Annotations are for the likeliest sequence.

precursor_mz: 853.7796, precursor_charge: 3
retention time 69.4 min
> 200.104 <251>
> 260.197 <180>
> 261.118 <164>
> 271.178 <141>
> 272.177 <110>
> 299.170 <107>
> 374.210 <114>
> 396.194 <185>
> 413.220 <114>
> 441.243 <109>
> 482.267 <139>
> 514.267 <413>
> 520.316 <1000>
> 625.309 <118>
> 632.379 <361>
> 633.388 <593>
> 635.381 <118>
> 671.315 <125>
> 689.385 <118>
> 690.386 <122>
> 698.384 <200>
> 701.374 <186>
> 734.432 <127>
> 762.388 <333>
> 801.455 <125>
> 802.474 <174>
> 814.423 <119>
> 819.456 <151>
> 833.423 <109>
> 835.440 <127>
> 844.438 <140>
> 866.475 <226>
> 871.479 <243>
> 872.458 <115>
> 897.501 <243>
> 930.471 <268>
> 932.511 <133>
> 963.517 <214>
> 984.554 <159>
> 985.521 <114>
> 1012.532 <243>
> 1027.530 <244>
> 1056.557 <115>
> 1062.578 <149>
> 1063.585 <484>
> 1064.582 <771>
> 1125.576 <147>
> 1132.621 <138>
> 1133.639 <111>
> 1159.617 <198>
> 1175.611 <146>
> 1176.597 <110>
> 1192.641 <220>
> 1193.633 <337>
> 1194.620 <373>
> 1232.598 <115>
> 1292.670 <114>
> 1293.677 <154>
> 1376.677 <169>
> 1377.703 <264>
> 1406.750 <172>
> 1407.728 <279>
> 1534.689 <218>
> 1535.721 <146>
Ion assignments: 260.197 y2; 520.316 y4; 633.388 y5; 734.432 y6; 897.501 y7; 1012.532 y8; 1159.617 y9; 1376.677 y11; 701.374 b7; 871.479 b9; 984.554 b10; 374.210 internal-IPY
Top candidate: IGIAAQM(ox)LGLAQGC(cam)FDYTIPYIK [99%]
Theoretical neutral mass: 2558.2913 Da
Precursor mass error: +10.0 ppm
Matched intensity: 26%
Bond coverage: 11 of 22
Order taken from the database: I1-M7, L8-G9, A11-Q12, G13-C14, P20-Y21, I22-K23

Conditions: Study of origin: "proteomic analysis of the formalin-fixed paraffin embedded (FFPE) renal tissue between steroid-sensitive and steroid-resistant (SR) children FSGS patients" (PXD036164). Sample species: Homo sapiens. Sample conditions: material: kidney biopsy, formalin-fixed paraffin-embedded; clinical group: focal segmental glomerulosclerosis (children). Enzymatic digestion was performed using trypsin. The instrument in this experiment was Q Exactive HF; ions were fragmented by HCD.